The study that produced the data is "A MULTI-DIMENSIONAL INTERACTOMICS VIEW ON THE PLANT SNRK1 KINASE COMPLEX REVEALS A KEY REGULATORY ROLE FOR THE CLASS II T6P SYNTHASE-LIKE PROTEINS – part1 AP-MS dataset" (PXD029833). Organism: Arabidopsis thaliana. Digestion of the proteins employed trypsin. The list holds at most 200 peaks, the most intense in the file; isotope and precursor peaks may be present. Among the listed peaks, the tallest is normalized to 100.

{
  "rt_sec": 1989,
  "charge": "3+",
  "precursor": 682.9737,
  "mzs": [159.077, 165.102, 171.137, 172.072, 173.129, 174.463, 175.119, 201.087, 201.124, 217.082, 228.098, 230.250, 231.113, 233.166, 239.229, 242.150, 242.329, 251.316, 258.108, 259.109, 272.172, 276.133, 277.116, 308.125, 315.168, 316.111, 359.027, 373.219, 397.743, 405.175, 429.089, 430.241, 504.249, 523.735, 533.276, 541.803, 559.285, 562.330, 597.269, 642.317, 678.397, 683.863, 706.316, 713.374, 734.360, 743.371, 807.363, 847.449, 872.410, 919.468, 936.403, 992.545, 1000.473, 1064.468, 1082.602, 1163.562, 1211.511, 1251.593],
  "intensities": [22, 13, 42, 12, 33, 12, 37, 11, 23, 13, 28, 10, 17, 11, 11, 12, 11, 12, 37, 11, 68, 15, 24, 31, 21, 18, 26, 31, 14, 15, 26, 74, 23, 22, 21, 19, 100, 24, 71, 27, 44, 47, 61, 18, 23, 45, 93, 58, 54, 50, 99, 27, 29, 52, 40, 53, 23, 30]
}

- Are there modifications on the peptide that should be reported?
  Yes, namely oxidation on M14.

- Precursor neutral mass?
  Result 2045.899 Da; calc: (m/z − 1.00728) × 3.

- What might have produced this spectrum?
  {"ASSGYLGAEFQETM[+15.9949]EGTPR": "99%"}

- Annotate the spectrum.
  559.285 = y5 | 936.403 = y8 | 807.363 = y7 | 430.241 = y4 | 597.269 = y10-H2O²⁺ | 272.172 = y2 | 706.316 = y6 | 872.410 = y8-CH4SO | 1064.468 = y9 | 743.371 = y7-CH4SO | 175.119 = y1 | 258.108 = internal-QE | 373.219 = y3 | 308.125 = internal-SGY | 1000.473 = y9-CH4SO | 228.098 = b3-H2O | 642.317 = y6-CH4SO | 277.116 = internal-EF | 523.735 = y9-H2O²⁺ | 159.077 = b2 | 276.133 = internal-FQ | 405.175 = internal-EFQ | 242.150 = internal-LGA | 201.087 = internal-AE | 259.109 = internal-EF-H2O

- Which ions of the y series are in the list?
  y1, y2, y3, y4, y5, y6, y7, y8 and y9.

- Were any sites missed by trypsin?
  No.